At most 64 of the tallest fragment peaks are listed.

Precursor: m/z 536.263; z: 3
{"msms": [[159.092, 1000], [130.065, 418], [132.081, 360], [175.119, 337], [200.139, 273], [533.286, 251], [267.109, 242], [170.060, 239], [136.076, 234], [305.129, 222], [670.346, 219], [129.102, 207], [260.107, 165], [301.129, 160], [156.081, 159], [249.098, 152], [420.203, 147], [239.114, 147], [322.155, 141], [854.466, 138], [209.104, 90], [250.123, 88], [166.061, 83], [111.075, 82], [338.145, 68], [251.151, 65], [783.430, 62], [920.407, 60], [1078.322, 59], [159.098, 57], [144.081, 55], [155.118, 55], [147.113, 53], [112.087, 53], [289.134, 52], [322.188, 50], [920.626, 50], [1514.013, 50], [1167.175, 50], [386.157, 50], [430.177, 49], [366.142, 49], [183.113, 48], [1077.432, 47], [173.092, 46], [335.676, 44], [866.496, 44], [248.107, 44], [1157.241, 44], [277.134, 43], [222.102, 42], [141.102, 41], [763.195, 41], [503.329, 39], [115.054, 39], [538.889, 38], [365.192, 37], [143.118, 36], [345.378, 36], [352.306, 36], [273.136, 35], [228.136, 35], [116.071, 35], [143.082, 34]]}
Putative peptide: WYHEHALHLNMR
Certainty: 0.99
Other candidates: none
Mods: none; Calculated mass: 1605.7623 Da; Intensity explained: 38%; Cleavages seen: 6 of 11; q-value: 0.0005; Order not fixed by the main ion series: W1-H5, N10-M11
What each peak is:
* 112.087 = Imm-R-NH3
* 136.076 = Imm-Y
* 159.092 = Imm-W
* 175.119 = y1+
* 289.134 = y2-NH3+
* 322.155 = a2+
* 322.188 = HAL internal
* 335.676 = y5++
* 338.145 = EHA internal
* 365.192 = HLN internal
* 420.203 = y3+
* 533.286 = y4+
* 670.346 = y5+
* 783.430 = y6+
* 854.466 = y7+

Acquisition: The study examines how the fish pathogen Vibrio anguillarum adapts its proteome to conditions mimicking vibriosis: growth phase, oxidative stress, iron limitation and exposure to salmon serum (complement). Cell pellets and secretomes were profiled by label-free proteomics. Experimental condition: organism: Vibrio anguillarum. Proteins were subjected to digestion with trypsin. Which instrument and fragmentation? Q Exactive and HCD.